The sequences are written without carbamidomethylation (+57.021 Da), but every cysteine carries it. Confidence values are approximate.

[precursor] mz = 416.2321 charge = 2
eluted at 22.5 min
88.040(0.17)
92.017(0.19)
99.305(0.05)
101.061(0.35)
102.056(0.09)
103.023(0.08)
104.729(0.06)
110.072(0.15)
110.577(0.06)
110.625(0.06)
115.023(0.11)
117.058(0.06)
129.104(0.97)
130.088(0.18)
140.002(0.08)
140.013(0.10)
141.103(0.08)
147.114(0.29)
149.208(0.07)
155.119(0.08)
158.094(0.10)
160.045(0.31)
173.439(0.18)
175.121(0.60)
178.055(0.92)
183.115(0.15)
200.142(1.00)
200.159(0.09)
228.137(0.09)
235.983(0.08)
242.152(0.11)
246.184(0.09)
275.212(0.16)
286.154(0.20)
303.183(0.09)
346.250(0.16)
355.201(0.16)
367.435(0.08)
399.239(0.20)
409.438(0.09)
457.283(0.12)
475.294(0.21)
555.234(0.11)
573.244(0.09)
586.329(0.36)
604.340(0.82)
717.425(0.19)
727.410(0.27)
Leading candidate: NLEEAKK
Posterior probability: 99%
PTMs: none; Chemical formula: C35H62N10O13; Calculated mass: 830.4498 Da; Explained intensity: 45%; Neutral mass: 830.450 Da; Order not fixed by the main ion series: none
Assigned peaks: 147.114 (y1 +K); 275.212 (y2 +K); 346.250 (y3 +A); 475.294 (y4 +E); 604.340 (y5 +E); 717.425 (y6 +L); 228.137 (b2 +NL); 129.104 (y1-H2O); 130.088 (y1-NH3); 457.283 (y4-H2O); 586.329 (y5-H2O); 200.142 (a2); 102.056 (imm E)

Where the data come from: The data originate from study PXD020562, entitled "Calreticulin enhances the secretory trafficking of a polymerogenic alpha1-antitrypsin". The sample was taken from Homo sapiens. Sample details: strain: Huh7.5; material: hepatoma cells; treatment: transfected with eYFP-ATZ; extract: GFP-Trap pull-down of eYFP-ATZ. enzyme=trypsin. For these spectra the fragmentation method was HCD.